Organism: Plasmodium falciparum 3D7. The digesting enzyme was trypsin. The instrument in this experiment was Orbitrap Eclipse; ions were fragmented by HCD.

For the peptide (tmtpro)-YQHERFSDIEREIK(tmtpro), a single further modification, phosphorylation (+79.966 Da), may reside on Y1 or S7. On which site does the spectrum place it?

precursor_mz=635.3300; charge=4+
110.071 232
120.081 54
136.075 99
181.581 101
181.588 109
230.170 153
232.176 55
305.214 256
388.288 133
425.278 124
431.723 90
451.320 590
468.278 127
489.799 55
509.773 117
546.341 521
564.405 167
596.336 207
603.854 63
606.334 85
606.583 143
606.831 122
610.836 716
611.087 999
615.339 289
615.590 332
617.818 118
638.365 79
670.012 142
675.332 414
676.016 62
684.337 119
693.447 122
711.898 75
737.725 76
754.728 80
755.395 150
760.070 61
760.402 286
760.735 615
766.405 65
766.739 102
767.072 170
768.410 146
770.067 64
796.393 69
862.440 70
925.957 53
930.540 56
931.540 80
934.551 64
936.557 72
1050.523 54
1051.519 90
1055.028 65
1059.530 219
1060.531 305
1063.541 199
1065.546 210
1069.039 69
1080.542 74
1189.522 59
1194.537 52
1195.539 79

A modification at S7 accounts for b1 at 468.278, b5++ at 509.773 and b2 at 596.336, whereas one at Y1 does not. It sits on S7: (tmtpro)-YQHERFS(ph)DIEREIK(tmtpro).

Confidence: 99%
Peak labels: immonium H at 110.071, immonium F at 120.081, immonium Y at 136.075, cleaved tag at 305.214, y4++ at 425.278, b4++ at 431.723, y1 at 451.320, b1 at 468.278, y5++ at 489.799, b5++ at 509.773, y6++ at 546.341, y2 at 564.405, b2 at 596.336, y7++ at 603.854, precursor-H3PO4++++ at 610.836, precursor-H3PO4++++ isotope at 611.087, b7-H3PO4++ at 617.818, y8-H3PO4++ at 638.365, b8-H3PO4++ at 675.332, y3 at 693.447, y9-H3PO4++ at 711.898, b10-H3PO4++ at 796.393, b4 at 862.440